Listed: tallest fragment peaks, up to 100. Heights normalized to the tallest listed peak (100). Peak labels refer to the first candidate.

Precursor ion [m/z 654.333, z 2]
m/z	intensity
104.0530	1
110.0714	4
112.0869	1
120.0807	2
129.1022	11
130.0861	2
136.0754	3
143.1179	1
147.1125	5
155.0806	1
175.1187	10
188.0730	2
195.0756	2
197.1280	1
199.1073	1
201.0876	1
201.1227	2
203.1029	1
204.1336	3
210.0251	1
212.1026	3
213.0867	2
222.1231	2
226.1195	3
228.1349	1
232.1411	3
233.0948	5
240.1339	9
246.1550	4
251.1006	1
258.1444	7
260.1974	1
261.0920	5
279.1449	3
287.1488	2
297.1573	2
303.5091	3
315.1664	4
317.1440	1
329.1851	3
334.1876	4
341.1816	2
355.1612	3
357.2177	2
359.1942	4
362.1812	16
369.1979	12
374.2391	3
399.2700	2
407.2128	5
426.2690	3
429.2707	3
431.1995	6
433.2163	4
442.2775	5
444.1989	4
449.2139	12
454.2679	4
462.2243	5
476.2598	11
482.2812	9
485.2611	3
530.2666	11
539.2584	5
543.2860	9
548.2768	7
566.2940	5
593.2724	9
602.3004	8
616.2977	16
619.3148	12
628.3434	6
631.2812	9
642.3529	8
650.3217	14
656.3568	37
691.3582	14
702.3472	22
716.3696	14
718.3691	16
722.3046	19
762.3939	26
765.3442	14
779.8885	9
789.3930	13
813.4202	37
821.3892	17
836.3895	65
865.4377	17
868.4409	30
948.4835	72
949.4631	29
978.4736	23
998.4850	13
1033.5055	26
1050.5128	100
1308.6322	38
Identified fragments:
112.0869,immonium R-NH3
120.0807,immonium F
175.1187,y1
240.1339,b2-H2O
246.1550,y2
258.1444,b2
341.1816,b3-H2O
359.1942,b3
454.2679,b4-H2O
650.3217,y5
765.3442,y6
836.3895,y7
949.4631,y8
1033.5055,y9-NH3
1050.5128,y9
Candidates:
1. EKTIADQFEAR (99%)
Mods: none | Chemical formula: C56H90N16O20 | Calculated monoisotopic mass: 1306.6517 Da | Bonds covered: 7 of 10 | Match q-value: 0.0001

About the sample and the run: The material is from Chlamydomonas reinhardtii. Recorded for this sample: material: cells, membrane-enriched pellet; treatment: control (UV-B blocked); time: 16 h; medium: High Salt Medium. Peptides were generated by digestion with trypsin. Tandem mass spectra were obtained on Q Exactive HF.